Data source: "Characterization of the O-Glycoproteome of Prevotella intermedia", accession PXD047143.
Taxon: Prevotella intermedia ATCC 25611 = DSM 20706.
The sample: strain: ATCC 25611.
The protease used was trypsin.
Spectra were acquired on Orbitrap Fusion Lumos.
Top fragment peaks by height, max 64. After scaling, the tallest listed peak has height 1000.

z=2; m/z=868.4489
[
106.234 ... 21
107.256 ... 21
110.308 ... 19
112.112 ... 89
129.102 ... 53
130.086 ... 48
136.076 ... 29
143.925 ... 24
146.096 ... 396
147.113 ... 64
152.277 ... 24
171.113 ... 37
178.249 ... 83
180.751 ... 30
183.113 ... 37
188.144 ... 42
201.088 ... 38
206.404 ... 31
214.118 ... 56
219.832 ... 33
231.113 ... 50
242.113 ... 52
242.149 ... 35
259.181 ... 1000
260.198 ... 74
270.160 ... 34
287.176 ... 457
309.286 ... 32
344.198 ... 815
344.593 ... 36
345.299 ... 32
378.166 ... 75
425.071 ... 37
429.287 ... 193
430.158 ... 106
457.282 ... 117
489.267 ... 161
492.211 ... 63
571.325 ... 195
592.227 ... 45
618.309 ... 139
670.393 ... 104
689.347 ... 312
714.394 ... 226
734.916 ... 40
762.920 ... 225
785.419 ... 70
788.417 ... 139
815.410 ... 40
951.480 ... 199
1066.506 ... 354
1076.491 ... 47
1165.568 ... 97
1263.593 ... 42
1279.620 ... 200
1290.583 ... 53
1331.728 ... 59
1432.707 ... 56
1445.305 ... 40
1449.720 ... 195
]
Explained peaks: 112.112: a1, 129.102: y1-H2O, 130.086: y1-NH3, 136.076: immonium Y, 147.113: y1, 171.113: GL internal, 201.088: AE internal, 214.118: NV internal, 259.181: a2, 260.198: y2, 287.176: b2, 344.198: b3, 378.166: VDY internal, 429.287: a4, 430.158: AEND internal, 457.282: b4, 489.267: y4, 492.211: NVDY internal, 571.325: b5, 618.309: y5, 670.393: b6, 689.347: y6, 785.419: b7, 788.417: y7, 951.480: y8, 1066.506: y9, 1165.568: y10, 1279.620: y11, 1432.707: y13-NH3, 1449.720: y13
Leading candidate: [+26.0157]-LFGLNVDYVAENDLK
Confidence in the match: probable, 85%
Neutral mass: 1734.883 Da
Stretches of unproven order: L1-F2, N12-D13